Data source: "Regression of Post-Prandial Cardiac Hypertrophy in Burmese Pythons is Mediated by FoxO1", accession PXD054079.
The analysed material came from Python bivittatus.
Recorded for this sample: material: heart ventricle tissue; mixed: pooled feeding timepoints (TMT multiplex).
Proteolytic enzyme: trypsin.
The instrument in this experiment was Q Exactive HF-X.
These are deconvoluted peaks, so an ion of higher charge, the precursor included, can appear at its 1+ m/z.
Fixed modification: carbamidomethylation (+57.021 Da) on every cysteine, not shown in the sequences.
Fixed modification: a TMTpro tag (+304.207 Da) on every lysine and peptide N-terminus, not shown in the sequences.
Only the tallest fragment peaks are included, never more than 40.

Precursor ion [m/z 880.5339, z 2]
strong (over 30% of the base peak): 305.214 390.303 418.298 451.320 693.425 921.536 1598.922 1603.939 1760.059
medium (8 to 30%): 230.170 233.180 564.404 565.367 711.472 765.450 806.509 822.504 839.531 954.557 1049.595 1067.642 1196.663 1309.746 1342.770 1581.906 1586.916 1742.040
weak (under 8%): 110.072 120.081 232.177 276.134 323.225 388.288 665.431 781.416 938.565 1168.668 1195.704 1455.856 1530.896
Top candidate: IFQLDQFLK
Chance of being right: 0.99
Formula: C72[13C]14H136N14[15N]4O20 | Monoisotopic mass: 1759.0529 Da | Precursor error: +0.2 ppm | Protein match: Proteasome activator complex subunit 2 (PSME2, A0A9F5MVC3) | Observed mass: 1759.053 Da
Assigned peaks: 451.320: y1 | 564.404: y2 | 711.472: y3 | 839.531: y4 | 954.557: y5 | 1067.642: y6 | 1195.704: y7 | 1342.770: y8 | 418.298: b1 | 565.367: b2 | 693.425: b3 | 806.509: b4 | 921.536: b5 | 1049.595: b6 | 1196.663: b7 | 1309.746: b8 | 822.504: y4-NH3 | 390.303: a1 | 665.431: a3 | 1168.668: a7 | 1760.059: precursor | 276.134: internal FQ | 120.081: imm. F | 305.214: whole tag